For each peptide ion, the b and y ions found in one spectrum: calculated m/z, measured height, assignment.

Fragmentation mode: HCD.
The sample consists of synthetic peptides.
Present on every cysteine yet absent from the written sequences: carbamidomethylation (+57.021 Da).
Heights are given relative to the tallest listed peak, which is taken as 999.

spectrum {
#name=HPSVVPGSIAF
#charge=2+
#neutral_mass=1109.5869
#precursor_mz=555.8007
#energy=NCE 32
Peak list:
166.086/999 = y1
235.119/226 = b2
237.123/489 = y2
322.151/9 = b3
337.685/26 = b7^2
350.207/33 = y3
381.201/132 = b8^2
421.219/62 = b4
437.743/9 = b9^2
473.261/10 = b10^2
520.288/694 = b5
591.314/122 = y6
617.341/14 = b6
674.362/128 = b7
761.394/910 = b8
874.478/275 = b9
945.515/288 = b10
}

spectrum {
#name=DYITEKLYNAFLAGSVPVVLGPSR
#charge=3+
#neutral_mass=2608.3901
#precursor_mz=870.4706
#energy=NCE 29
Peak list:
175.119/7 = y1
279.098/73 = b2
359.204/28 = y3
392.182/41 = b3
412.753/94 = y8^2
416.225/118 = y4
462.287/10 = y9^2
493.229/19 = b4
529.309/59 = y5
570.782/38 = b9^2
606.301/173 = b10^2
622.272/16 = b5
628.378/55 = y6
679.835/107 = b11^2
727.446/13 = y7
736.377/80 = b12^2
750.367/15 = b6
771.896/28 = b13^2
800.406/11 = b14^2
824.499/999 = y8
843.922/5 = b15^2
863.451/32 = b7
923.567/54 = y9
1010.599/56 = y10
1026.514/29 = b8
1067.621/194 = y11
1138.658/118 = y12
1211.594/108 = b10
1251.742/30 = y13
1358.663/82 = b11
1398.810/3 = y14
1471.747/13 = b12
1542.784/5 = b13
1599.805/2 = b14
1686.837/3 = b15
1785.906/6 = b16
}

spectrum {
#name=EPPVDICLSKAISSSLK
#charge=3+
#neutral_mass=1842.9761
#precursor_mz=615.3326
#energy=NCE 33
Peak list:
147.113/156 = y1
227.103/39 = b2
260.197/65 = y2
347.229/32 = y3
417.258/26 = y8^2
434.261/45 = y4
460.774/29 = y9^2
517.316/26 = y10^2
521.293/193 = y5
597.332/317 = y11^2
634.377/137 = y6
653.874/274 = y12^2
662.352/8 = b12^2
705.414/287 = y7
711.387/739 = y13^2
760.921/319 = y14^2
809.448/999 = y15^2
833.509/112 = y8
920.541/279 = y9
1033.625/164 = y10
1193.656/185 = y11
1306.740/33 = y12
1421.767/61 = y13
}

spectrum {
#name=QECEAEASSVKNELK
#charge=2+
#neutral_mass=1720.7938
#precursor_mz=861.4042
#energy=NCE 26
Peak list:
147.113/163 = y1
258.108/136 = b2
260.197/274 = y2
503.282/244 = y4
547.182/223 = b4
631.377/225 = y5
731.809/158 = b13^2
732.854/999 = y13^2
797.375/587 = y14^2
904.510/724 = y8
975.547/839 = y9
1104.589/609 = y10
1175.627/500 = y11
}

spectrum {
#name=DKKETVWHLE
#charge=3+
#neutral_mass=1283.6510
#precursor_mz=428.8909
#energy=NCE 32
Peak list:
148.060/623 = y1
244.129/133 = b2
261.145/364 = y2
301.661/69 = b5^2
342.179/153 = y5^2
351.195/46 = b6^2
372.224/88 = b3
398.203/691 = y3
444.235/20 = b7^2
501.267/161 = b4
512.764/553 = b8^2
521.272/83 = y8^2
569.306/60 = b9^2
584.283/999 = y4
602.314/144 = b5
683.351/181 = y5
701.383/54 = b6
784.399/72 = y6
887.462/93 = b7
913.441/21 = y7
1024.521/16 = b8
1041.536/11 = y8
}

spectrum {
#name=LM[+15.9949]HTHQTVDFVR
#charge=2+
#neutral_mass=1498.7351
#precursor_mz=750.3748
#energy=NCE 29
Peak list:
175.119/229 = y1
261.127/63 = b2
274.187/51 = y2
398.186/131 = b3
421.256/493 = y3
499.233/166 = b4
501.262/64 = y8^2
536.283/126 = y4
540.251/51 = b9^2
551.786/99 = y9^2
613.785/22 = b10^2
620.315/999 = y10^2
635.351/87 = y5
636.292/61 = b5
663.319/25 = b11^2
693.833/224 = y11^2
736.399/275 = y6
764.351/97 = b6
864.457/348 = y7
964.467/30 = b8
1001.516/795 = y8
1079.494/174 = b9
1102.564/456 = y9
1239.623/252 = y10
1325.631/49 = b11
}

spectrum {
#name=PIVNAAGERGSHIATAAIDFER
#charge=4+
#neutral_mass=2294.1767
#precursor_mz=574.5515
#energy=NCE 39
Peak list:
175.119/999 = y1
211.144/336 = b2
226.119/80 = y3^2
304.162/31 = y2
310.213/56 = b3
397.207/41 = b12^3
424.255/28 = b4
451.230/381 = y3
483.262/34 = b10^2
492.264/25 = b15^3
495.293/42 = b5
497.254/39 = y9^2
526.778/38 = b11^2
566.257/186 = y4
577.316/47 = b18^3
595.307/195 = b12^2
665.841/61 = y12^2
679.341/213 = y5
687.368/48 = b14^2
750.378/185 = y6
821.415/145 = y7
900.953/35 = y17^2
922.463/236 = y8
936.472/52 = y18^2
993.493/261 = y19^2
993.500/261 = y9
1052.548/68 = b11
}

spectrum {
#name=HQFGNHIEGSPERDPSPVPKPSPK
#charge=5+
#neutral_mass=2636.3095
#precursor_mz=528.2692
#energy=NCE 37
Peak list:
147.113/74 = y1
214.629/29 = y4^2
244.166/768 = y2
266.125/320 = b2
278.676/6 = y5^2
327.203/148 = y6^2
331.198/159 = y3
361.162/813 = b6^2
402.188/8 = b11^3
413.193/43 = b3
417.704/262 = b7^2
425.263/13 = y8^2
428.250/999 = y4
468.779/9 = y9^2
470.215/22 = b4
482.225/227 = b8^2
497.236/13 = b13^3
510.736/127 = b9^2
517.306/12 = y10^2
535.578/397 = b14^3
554.252/123 = b10^2
556.345/160 = y5
567.929/190 = b15^3
584.258/388 = b5
596.940/736 = b16^3
629.291/18 = b17^3
653.398/951 = y6
662.314/13 = b18^3
667.300/15 = b12^2
721.316/371 = b6
737.363/8 = b20^3
742.382/7 = y21^3
745.350/21 = b13^2
752.466/28 = y7
765.917/34 = y14^2
802.864/72 = b14^2
834.401/15 = b7
837.944/33 = y16^2
849.519/40 = y8
851.390/18 = b15^2
894.906/88 = b16^2
902.465/30 = y17^2
963.443/12 = b8
992.967/17 = b18^2
1033.604/20 = y10
1105.541/8 = b20^2
1107.497/12 = b10
}

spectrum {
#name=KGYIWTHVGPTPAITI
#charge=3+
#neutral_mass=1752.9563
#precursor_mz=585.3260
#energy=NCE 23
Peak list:
132.102/189 = y1
186.124/2 = b2
233.150/593 = y2
346.234/15 = y3
443.732/9 = b7^2
462.271/10 = b4
493.266/14 = b8^2
514.324/12 = y5
521.777/7 = b9^2
620.827/94 = b11^2
648.350/6 = b5
669.354/6 = b12^2
704.872/664 = b13^2
712.424/6 = y7
749.398/5 = b6
761.414/999 = b14^2
811.938/343 = b15^2
886.457/8 = b7
985.525/10 = b8
1042.547/5 = b9
1240.647/9 = b11
}

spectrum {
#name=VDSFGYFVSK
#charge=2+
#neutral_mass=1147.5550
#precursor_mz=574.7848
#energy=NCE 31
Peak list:
147.113/278 = y1
215.103/799 = b2
234.145/268 = y2
302.135/197 = b3
333.213/189 = y3
480.282/245 = y4
643.345/112 = y5
700.366/999 = y6
847.435/351 = y7
934.467/932 = y8
1049.494/615 = y9
}

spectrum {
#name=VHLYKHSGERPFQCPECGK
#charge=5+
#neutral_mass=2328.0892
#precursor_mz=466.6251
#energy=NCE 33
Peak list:
147.113/421 = y1
204.134/421 = y2
237.135/999 = b2
295.634/229 = y5^2
350.219/400 = b3
364.165/971 = y3
389.722/81 = b6^2
484.590/439 = b12^3
493.208/248 = y4
526.270/93 = b9^2
527.276/796 = b13^3
580.619/156 = b14^3
590.260/659 = y5
604.320/91 = b10^2
726.381/144 = b12^2
790.410/187 = b13^2
}

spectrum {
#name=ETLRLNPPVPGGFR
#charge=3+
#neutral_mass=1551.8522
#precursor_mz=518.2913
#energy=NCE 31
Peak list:
175.119/86 = y1
267.145/334 = y5^2
364.208/105 = b6^2
365.206/10 = y7^2
379.209/20 = y3
412.735/136 = b7^2
413.732/174 = y8^2
436.230/117 = y4
461.261/119 = b8^2
510.795/22 = b9^2
533.283/999 = y5
605.346/14 = y11^2
613.367/22 = b5
632.352/62 = y6
661.888/49 = y12^2
727.410/443 = b6
729.404/174 = y7
824.462/21 = b7
826.457/40 = y8
921.515/13 = b8
1020.584/82 = b9
}

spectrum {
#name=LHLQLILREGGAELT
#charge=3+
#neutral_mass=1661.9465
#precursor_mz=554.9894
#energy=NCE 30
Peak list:
120.066/537 = y1
233.150/122 = y2
251.150/642 = b2
303.192/3 = b5^2
359.734/3 = b6^2
364.234/238 = b3
492.293/100 = b4
494.327/30 = b8^2
558.848/31 = b9^2
587.359/47 = b10^2
605.377/111 = b5
615.870/178 = b11^2
650.367/6 = y12^2
651.388/348 = b12^2
706.909/44 = y13^2
715.909/999 = b13^2
718.461/68 = b6
772.451/92 = b14^2
831.545/31 = b7
945.500/6 = y9
987.646/20 = b8
1116.689/5 = b9
1173.710/4 = b10
1230.732/6 = b11
1301.769/12 = b12
1430.811/40 = b13
}